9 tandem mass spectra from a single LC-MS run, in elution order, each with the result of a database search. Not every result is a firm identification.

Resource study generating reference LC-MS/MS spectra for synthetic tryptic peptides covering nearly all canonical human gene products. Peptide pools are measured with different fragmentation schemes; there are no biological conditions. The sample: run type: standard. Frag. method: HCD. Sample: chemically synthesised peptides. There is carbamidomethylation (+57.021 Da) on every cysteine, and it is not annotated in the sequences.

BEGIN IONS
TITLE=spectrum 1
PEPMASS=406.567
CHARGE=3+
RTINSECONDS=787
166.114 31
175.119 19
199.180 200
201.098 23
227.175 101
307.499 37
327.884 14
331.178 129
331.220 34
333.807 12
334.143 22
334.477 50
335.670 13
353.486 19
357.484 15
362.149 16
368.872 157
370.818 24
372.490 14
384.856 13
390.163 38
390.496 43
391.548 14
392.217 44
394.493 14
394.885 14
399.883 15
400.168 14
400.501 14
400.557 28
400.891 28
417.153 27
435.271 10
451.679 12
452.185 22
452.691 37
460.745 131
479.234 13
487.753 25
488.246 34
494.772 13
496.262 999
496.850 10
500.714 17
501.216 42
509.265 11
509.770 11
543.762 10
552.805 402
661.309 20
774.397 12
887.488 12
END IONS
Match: ILAHLSHDRR (confidence 0.99)
Bonds covered: 7 of 9
Ion assignments: y8^2 at 496.262; y9^2 at 552.805; a2 at 199.180; y9^3 at 368.872; y7^2 at 460.745; y8^3 at 331.178; b2 at 227.175; y6^2 at 392.217; y7^3 at 307.499; y2 at 331.220; y2^2 at 166.114; p-NH3^3 at 400.891; y8-NH3^2 at 487.753; y1 at 175.119; y5^2 at 335.670; b4 at 435.271

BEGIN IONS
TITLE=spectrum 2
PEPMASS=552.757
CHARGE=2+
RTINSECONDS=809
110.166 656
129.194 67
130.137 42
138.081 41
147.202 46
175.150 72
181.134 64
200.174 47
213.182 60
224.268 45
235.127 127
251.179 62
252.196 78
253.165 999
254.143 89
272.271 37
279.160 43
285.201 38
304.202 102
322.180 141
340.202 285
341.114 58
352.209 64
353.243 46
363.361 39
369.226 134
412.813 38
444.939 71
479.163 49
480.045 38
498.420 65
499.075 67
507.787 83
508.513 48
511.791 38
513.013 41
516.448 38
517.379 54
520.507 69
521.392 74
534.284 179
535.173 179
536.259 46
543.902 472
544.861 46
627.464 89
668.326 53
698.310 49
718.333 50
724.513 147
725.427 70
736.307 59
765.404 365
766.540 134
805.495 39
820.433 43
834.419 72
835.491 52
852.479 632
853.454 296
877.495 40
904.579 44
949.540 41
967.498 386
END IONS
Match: HDSPDPSPPR (confidence 0.90)
Bonds covered: 3 of 9
Ion assignments: y7 at 765.404; y3 at 369.226; y8-H2O at 834.419; y6 at 668.326

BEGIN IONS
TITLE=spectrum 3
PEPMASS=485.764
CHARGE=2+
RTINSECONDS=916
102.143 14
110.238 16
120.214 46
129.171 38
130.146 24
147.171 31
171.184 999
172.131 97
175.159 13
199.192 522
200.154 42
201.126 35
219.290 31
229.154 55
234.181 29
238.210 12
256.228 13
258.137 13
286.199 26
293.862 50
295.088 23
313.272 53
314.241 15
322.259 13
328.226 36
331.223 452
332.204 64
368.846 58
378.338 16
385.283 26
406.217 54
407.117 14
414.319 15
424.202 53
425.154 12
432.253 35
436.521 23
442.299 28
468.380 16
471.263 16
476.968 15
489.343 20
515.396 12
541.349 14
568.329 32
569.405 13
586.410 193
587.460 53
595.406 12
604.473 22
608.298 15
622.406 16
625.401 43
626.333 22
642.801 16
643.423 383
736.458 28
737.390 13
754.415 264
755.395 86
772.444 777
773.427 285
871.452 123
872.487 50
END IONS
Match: VVEGPGTPSK (confidence 0.90)
Bonds covered: 3 of 9
Ion assignments: y9 at 871.452; y4 at 432.253; y5-H2O at 471.263; b8 at 737.390

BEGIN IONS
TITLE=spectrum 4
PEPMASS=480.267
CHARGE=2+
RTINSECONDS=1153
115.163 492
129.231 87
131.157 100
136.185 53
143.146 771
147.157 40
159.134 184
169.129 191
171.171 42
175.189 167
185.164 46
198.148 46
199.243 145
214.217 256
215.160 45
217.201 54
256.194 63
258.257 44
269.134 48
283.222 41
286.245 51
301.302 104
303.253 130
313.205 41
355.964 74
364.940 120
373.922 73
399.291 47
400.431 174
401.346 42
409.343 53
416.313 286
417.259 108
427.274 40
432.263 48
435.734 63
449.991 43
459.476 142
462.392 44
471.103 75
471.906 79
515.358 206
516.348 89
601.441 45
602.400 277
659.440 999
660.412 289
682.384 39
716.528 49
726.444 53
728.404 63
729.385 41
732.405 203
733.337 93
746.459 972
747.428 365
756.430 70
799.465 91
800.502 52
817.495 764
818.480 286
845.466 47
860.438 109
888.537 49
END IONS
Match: AAASGSVLQR (confidence 0.60)
Ion assignments: y7-H2O at 728.404; y7-NH3 at 729.385

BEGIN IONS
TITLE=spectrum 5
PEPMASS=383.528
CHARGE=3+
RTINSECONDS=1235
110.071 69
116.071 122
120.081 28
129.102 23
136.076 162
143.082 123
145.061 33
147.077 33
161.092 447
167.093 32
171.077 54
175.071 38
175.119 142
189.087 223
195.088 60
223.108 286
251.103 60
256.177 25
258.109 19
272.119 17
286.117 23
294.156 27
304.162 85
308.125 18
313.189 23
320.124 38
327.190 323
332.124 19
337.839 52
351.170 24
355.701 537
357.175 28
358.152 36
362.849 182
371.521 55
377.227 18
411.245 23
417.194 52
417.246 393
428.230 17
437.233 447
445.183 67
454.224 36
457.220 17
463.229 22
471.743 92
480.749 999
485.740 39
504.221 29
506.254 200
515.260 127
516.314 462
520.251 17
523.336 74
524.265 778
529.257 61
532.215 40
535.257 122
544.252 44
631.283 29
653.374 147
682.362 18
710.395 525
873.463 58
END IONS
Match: TSSYGHVLER (confidence 0.99)
Bonds covered: 9 of 9
Ion assignments: y8^2 at 480.749; y9^2 at 524.265; y6^2 at 355.701; y6 at 710.395; y4 at 516.314; y7^2 at 437.233; a2 at 161.092; y3 at 417.246; y5^2 at 327.190; SY-CO internal at 223.108; b2 at 189.087; Y immonium at 136.076; y5 at 653.374; y1 at 175.119; y9-H2O^2 at 515.260; y8-H2O^2 at 471.743; y2 at 304.162; H immonium at 110.071; SYGH internal at 445.183; GH internal at 195.088; SY internal at 251.103; y7 at 873.463; b2-H2O at 171.077; SS internal at 175.071; YGH internal at 358.152; SS-CO internal at 147.077; GH-CO internal at 167.093; GHV internal at 294.156; b3-H2O at 258.109; SYG internal at 308.125; y7-H2O^2 at 428.230; YGHV internal at 457.220

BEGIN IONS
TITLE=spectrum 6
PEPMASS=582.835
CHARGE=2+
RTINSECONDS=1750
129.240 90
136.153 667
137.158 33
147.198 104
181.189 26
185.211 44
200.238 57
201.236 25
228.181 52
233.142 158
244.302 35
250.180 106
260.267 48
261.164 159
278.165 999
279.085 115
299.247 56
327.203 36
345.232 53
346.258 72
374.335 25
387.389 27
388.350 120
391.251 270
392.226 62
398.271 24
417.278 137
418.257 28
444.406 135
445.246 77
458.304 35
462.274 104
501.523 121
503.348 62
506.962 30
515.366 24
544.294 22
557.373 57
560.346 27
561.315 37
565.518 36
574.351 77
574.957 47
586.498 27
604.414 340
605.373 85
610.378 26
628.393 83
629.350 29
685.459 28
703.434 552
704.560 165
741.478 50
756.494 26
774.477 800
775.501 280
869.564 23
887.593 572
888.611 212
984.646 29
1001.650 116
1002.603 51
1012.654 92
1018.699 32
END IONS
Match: YNLAVTDKLK (confidence 0.60)
Ion assignments: y7 at 774.477; y6 at 703.434

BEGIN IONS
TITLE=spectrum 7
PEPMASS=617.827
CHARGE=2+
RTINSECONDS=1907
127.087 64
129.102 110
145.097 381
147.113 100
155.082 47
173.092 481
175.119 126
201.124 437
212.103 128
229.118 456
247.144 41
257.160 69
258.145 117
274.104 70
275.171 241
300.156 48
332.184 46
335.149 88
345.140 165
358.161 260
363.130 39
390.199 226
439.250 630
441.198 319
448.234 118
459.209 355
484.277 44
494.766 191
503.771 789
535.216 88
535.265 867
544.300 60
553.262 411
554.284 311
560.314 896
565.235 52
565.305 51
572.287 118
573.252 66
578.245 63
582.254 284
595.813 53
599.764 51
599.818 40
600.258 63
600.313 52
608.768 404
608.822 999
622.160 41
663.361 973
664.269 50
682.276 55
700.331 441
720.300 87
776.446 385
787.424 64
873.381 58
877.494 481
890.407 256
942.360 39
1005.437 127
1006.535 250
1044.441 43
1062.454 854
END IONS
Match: DLETLKSLCR (confidence 0.99)
Bonds covered: 9 of 9
Ion assignments: p-H2O^2 at 608.822; y5 at 663.361; y9^2 at 560.314; y4 at 535.265; y8^2 at 503.771; y7^2 at 439.250; y7 at 877.494; b2 at 229.118; a2 at 201.124; y6 at 776.446; b4 at 459.209; b4-H2O at 441.198; b5-H2O at 554.284; b3 at 358.161; y8 at 1006.535; y8-H2O^2 at 494.766; y1 at 175.119; y3 at 448.234; b5 at 572.287; y2 at 335.149; b7 at 787.424; a5 at 544.300; y5^2 at 332.184

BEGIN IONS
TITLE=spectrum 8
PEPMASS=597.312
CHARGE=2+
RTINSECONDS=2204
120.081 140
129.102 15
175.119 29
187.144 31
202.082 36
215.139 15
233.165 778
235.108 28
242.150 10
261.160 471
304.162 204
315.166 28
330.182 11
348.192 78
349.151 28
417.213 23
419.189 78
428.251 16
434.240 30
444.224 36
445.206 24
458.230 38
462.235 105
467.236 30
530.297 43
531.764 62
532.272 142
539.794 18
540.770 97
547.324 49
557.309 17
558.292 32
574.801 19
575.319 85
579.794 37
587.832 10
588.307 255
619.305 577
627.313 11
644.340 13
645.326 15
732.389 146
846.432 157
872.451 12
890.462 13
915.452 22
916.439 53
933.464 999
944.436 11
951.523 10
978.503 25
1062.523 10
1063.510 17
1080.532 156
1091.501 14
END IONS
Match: IFSNLSLDER (confidence 0.99)
Bonds covered: 9 of 9
Ion assignments: y8 at 933.464; a2 at 233.165; y5 at 619.305; b2 at 261.160; p-H2O^2 at 588.307; y2 at 304.162; y7 at 846.432; y9 at 1080.532; y6 at 732.389; y4 at 532.272; F immonium at 120.081; b4 at 462.235; y9^2 at 540.770; b5 at 575.319; y3 at 419.189; b3 at 348.192; y9-H2O^2 at 531.764; y8-NH3 at 916.439; a5 at 547.324; y8-H2O^2 at 458.230; b4-H2O at 444.224; SN internal at 202.082; b5-NH3 at 558.292; a4 at 434.240; y8^2 at 467.236; y1 at 175.119; SNL internal at 315.166; FSN internal at 349.151; FS internal at 235.108; b4-NH3 at 445.206; y8-H2O at 915.452; b5-H2O at 557.309; y9-NH3 at 1063.510; NLSL internal at 428.251; b6-NH3 at 645.326; b6-H2O at 644.340; b8 at 890.462; b8-H2O at 872.451; b3-H2O at 330.182; y9-H2O at 1062.523

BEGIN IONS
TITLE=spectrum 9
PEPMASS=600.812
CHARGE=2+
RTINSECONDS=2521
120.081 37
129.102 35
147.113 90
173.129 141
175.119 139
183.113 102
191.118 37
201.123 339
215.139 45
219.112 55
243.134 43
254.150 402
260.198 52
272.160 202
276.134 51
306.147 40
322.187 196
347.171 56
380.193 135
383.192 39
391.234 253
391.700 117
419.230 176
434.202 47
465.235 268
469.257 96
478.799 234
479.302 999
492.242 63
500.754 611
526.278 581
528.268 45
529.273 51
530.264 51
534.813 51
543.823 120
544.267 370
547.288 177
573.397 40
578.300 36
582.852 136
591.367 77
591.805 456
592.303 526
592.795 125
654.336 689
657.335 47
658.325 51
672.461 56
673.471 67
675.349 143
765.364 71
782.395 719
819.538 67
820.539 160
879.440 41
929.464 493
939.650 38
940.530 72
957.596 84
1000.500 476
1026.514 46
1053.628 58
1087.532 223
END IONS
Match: LSAFQQGFFR (confidence 0.99)
Bonds covered: 9 of 9
Ion assignments: y6 at 782.395; y5 at 654.336; y8^2 at 500.754; y4 at 526.278; p-NH3^2 at 592.303; y7 at 929.464; y8 at 1000.500; p-H2O^2 at 591.805; b3-H2O at 254.150; y9^2 at 544.267; b2 at 201.123; y7^2 at 465.235; a4 at 391.234; y9 at 1087.532; b3 at 272.160; y2 at 322.187; b5 at 547.288; b4 at 419.230; b6 at 675.349; a2 at 173.129; y1 at 175.119; y6^2 at 391.700; b2-H2O at 183.113; y3 at 469.257; y6-NH3 at 765.364; y8-NH3^2 at 492.242; AFQ internal at 347.171; AF internal at 219.112; b5-NH3 at 530.264; b5-H2O at 529.273; b6-NH3 at 658.325; FQ internal at 276.134; SAFQ internal at 434.202; b6-H2O at 657.335; b9 at 1026.514; b8 at 879.440; SAF internal at 306.147; y6-NH3^2 at 383.192; AF-CO internal at 191.118; F immonium at 120.081